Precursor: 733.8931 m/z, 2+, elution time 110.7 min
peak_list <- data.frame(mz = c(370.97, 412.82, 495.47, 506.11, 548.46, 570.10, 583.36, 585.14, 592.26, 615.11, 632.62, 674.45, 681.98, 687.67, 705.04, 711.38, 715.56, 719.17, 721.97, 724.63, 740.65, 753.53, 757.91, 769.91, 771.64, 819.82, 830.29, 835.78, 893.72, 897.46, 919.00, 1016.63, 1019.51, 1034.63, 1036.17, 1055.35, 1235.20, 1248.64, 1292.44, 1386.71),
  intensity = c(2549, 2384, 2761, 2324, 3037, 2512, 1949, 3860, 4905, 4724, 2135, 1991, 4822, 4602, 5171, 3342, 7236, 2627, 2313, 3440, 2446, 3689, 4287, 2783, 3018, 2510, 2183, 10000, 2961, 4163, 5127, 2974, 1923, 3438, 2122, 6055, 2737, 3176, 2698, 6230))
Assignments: y4 (548.46); y6 +YW (897.46); y8 +TG (1055.35); y9^2 +Q (592.26); b6 (570.10); b9 +YWP (1016.63); b11 +LY (1292.44); y9-H2O^2 (583.36); b5-H2O (495.47); precursor-H2O^2 (724.63)
Peptide call: LAVQTGYWPLYR
Estimated confidence: secure
Calculated monoisotopic mass: 1465.7718 Da
Precursor mass error: -0.1 ppm
Source protein: Pyruvate:ferredoxin oxidoreductase (nifJ, A0ABQ0EAY1)
Position in protein: 1089-1100
Organism: Desulfovibrio falkowii
Observed mass: 1465.772 Da
Residues the ladder does not order: L1-V3, T5-G6, Y7-W8, L10-Y11

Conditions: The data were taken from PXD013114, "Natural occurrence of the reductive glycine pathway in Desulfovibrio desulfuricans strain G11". Organism(s): Desulfovibrio falkowii. Experimental condition: strain: G11 (DSM 7057); material: cells; medium: heterotrophic (acetate/H2/CO2/sulphate); time: late exponential phase. Proteins were proteolysed with trypsin. MS instrument: LTQ Orbitrap | fragmentation: CID. Fragment tolerance: 0.5 m/z.